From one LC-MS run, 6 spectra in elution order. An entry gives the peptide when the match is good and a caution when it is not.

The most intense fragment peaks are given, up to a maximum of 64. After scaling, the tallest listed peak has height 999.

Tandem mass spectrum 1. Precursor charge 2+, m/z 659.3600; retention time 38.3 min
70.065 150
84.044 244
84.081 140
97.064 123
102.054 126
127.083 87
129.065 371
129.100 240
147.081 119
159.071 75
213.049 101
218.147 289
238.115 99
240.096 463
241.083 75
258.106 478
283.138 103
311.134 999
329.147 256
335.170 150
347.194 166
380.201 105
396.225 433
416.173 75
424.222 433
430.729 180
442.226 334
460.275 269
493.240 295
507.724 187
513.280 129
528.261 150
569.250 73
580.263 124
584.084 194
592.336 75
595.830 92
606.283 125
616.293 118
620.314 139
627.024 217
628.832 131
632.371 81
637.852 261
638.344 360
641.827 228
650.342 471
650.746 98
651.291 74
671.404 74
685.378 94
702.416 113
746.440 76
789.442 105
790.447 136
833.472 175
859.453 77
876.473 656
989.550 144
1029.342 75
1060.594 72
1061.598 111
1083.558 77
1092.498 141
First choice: EQALSSAK(+43.01)LEAK (confidence 90%)
PTMs: carbamylation on K8
Fragment annotation:
84.04: Imm-E-H2O
84.08: Imm-K-NH3
102.05: a1
129.10: y1-H2O
218.15: y2
240.10: b2-H2O
241.08: b2-NH3
258.11: b2
311.13: b3-H2O
329.15: b3
347.19: y3
424.22: b4-H2O
442.23: b4
460.28: y4
616.29: b6
650.34: precursor-H2O++
685.38: y6-NH3
702.42: y6
789.44: y7
859.45: y8-NH3
876.47: y8
989.55: y9
1060.59: y10

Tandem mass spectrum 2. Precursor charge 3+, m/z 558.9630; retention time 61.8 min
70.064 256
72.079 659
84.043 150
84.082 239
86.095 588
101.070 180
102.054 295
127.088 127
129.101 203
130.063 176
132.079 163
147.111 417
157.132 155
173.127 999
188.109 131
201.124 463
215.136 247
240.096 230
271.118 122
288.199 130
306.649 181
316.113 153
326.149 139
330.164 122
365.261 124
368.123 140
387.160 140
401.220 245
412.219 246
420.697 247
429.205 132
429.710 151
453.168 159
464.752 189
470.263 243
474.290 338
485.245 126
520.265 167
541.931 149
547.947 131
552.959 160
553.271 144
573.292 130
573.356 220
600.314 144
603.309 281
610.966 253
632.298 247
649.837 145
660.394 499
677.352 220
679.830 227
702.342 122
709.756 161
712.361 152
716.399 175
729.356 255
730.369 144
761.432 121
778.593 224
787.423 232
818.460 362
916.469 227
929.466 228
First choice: (+43.01)-LEKWEQGTSVDIVK (confidence 55%); or LEK(+43.01)WEQGTSVDIVK (confidence 35%); or another sequence or form (confidence 10%)
Fragment annotation under the best match:
72.08: Imm-V
84.04: Imm-E-H2O
86.10: Imm-L/I
101.07: Imm-Q
102.05: Imm-E
129.10: a1
147.11: y1
401.22: y8-NH3++
420.70: b6-NH3++
429.21: b6++
464.75: y9-H2O++
474.29: y4
552.96: precursor-H2O+++
573.36: y5
600.31: b4
660.39: y6
729.36: b5
761.43: y7
818.46: y8

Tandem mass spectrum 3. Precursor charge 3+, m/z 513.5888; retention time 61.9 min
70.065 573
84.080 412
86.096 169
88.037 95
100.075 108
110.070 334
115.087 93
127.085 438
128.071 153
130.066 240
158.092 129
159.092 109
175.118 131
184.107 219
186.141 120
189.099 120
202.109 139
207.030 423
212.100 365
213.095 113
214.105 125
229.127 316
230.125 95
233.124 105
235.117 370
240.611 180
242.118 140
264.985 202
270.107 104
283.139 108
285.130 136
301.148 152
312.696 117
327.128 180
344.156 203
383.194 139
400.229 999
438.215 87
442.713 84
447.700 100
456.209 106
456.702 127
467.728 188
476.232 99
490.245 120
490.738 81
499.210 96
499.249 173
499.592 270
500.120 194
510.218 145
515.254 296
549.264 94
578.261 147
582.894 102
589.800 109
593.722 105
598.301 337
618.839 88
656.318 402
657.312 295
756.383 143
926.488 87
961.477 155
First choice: (+43.01)-GKDPHFWLDPQR (confidence 50%); or GK(+43.01)DPHFWLDPQR (confidence 35%); or another sequence or form (confidence 15%)
Fragment annotation under the best match:
70.07: Imm-P
84.08: Imm-K-NH3
86.10: Imm-L/I
88.04: Imm-D
110.07: Imm-H
158.09: y1-NH3
159.09: Imm-W
175.12: y1
212.10: b2-NH3
229.13: b2
327.13: b3-NH3
344.16: b3
400.23: y3
447.70: b7-NH3++
456.21: b7++
515.25: y4
578.26: b5
598.30: y9++
961.48: y7

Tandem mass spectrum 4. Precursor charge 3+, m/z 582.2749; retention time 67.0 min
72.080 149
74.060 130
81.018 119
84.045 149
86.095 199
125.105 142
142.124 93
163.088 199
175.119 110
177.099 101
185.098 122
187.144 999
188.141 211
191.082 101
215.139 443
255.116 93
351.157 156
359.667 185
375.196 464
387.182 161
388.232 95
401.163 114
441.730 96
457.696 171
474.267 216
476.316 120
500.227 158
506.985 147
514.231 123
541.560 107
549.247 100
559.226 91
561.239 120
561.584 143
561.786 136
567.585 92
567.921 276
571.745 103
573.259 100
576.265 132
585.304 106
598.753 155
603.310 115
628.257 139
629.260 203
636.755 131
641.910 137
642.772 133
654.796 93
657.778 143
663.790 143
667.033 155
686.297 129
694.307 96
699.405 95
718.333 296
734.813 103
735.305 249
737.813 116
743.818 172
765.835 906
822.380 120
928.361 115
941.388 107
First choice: TLGFATEGDIDEVAER plus a sodium ion in place of a proton (+21.982 Da), site not determined (confidence 90%)
Fragment annotation:
72.08: Imm-V
74.06: a1
84.05: Imm-E-H2O
86.10: Imm-L/I
175.12: y1
187.14: a2
215.14: b2
351.16: y6-NH3++
359.67: y6++
375.20: y3
401.16: GDID internal
474.27: y4
576.27: precursor-H2O+++
585.30: y5-H2O
603.31: y5
654.80: y12-H2O++
663.79: y12++
718.33: y6
765.84: y14++
822.38: y15++

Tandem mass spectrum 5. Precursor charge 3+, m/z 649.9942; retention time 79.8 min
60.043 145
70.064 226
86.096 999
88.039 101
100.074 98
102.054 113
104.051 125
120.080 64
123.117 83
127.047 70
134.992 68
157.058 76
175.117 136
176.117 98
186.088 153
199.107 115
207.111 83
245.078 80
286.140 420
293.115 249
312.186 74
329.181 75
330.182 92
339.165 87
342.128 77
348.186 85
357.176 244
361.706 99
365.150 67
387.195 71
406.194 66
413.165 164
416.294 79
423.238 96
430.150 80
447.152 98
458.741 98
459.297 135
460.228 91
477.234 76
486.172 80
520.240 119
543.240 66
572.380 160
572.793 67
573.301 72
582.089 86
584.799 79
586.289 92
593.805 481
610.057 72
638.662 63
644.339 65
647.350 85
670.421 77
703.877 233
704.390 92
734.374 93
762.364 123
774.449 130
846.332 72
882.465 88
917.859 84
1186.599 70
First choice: GDLAYEIPEDASDLK(+43.01)LR (confidence 90%)
PTMs: carbamylation on K15
Fragment annotation:
60.04: Imm-S
70.06: Imm-P
86.10: Imm-L/I
88.04: Imm-D
102.05: Imm-E
175.12: y1
245.08: ED internal
286.14: b3
293.12: YE internal
329.18: a4
339.17: b4-H2O
342.13: PED internal
357.18: b4
406.19: YEI internal
413.17: PEDA internal
423.24: y7++
459.30: y3
477.23: LAYE internal
520.24: b5
572.38: y4
584.80: y10-H2O++
593.81: y10++
734.37: a7
762.36: b7
774.45: y6
1186.60: y10

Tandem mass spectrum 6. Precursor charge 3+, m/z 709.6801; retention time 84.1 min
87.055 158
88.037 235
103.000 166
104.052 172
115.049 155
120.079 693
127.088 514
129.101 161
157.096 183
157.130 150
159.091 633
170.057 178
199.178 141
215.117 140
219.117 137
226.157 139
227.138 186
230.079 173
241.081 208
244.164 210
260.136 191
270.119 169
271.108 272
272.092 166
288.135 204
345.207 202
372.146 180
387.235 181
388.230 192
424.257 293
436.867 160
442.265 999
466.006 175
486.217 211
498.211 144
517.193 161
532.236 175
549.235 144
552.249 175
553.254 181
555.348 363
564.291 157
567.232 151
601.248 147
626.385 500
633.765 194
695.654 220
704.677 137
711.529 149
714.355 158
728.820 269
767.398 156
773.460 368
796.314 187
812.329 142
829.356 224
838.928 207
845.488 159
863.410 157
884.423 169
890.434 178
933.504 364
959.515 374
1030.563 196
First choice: WTYTMEK(+43.01)NADAFAIPTPK (confidence 90%)
PTMs: carbamylation on K7
Fragment annotation:
87.06: Imm-N
104.05: Imm-M
120.08: Imm-F
129.10: y1-H2O
159.09: Imm-W
226.16: y2-H2O
227.14: y2-NH3
244.16: y2
260.14: a2
270.12: b2-H2O
288.14: b2
345.21: y3
387.24: y7++
424.26: y4-H2O
442.27: y4
549.24: b8++
552.25: b4
555.35: y5
564.29: y11-NH3++
626.39: y6
633.77: b10-NH3++
714.36: y13-NH3++
773.46: y7
812.33: b6
838.93: y15++
959.52: y9
1030.56: y10

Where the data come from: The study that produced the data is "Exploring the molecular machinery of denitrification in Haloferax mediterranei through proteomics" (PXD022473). Derived from Haloferax mediterranei ATCC 33500. Protease for the digest: trypsin. Fragment ions were generated by CID.